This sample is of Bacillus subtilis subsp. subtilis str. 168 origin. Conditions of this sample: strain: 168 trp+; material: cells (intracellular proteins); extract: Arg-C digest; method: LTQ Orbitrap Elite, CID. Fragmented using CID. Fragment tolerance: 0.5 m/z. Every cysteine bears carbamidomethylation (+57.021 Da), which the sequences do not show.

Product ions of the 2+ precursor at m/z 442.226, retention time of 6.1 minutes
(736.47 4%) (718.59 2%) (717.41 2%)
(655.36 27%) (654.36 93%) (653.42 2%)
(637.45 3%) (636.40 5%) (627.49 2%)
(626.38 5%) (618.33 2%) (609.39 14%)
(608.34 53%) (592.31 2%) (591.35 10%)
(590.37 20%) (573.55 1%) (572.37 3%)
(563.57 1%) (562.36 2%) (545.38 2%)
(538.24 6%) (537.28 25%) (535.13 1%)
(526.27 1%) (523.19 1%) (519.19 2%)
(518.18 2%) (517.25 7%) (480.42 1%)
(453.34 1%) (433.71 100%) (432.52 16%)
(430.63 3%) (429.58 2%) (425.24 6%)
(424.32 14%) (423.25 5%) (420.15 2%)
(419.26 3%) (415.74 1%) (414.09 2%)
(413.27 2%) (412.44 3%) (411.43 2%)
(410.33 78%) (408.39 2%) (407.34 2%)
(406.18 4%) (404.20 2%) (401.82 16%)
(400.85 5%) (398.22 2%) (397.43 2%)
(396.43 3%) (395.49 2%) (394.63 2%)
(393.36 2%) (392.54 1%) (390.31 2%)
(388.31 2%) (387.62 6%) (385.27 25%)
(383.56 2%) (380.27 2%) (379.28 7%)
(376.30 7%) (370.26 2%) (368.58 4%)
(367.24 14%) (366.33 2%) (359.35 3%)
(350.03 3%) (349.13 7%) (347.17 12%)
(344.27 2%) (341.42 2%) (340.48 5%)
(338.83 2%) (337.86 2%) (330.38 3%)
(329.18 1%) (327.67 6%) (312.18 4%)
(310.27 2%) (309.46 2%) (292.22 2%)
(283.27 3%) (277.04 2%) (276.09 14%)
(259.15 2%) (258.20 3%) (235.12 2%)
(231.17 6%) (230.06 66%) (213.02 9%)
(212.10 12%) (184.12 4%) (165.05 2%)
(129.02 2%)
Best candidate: M(+15.99)KAGIHPN
P(correct): 0.99
Not ruled out: none
Calculated mass: 882.4382 Da; Intensity explained: 44%; Bond coverage: 6 of 7; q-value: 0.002; Protein: Large ribosomal subunit protein bL31 (rpmE, Q03223); Protein's organism: Bacillus subtilis; Observed mass: 882.437 Da; Cleavage: one end was not made by the enzyme; Order taken from the database: P7-N8
Interpreted peaks:
654.36	b(6)
230.06	y(2)
608.34	y(6)
655.36	b(6) 13C
537.28	y(5)
367.24	y(3)
609.39	y(6) 13C
276.09	b(2)
347.17	b(3)
212.10	y(2)-H2O
517.25	b(5)
349.13	y(3)-H2O
538.24	y(5) 13C
626.38	a(6)
636.40	b(6)-H2O
736.47	y(7)
258.20	b(2)-H2O
518.18	b(5) 13C
404.20	b(4)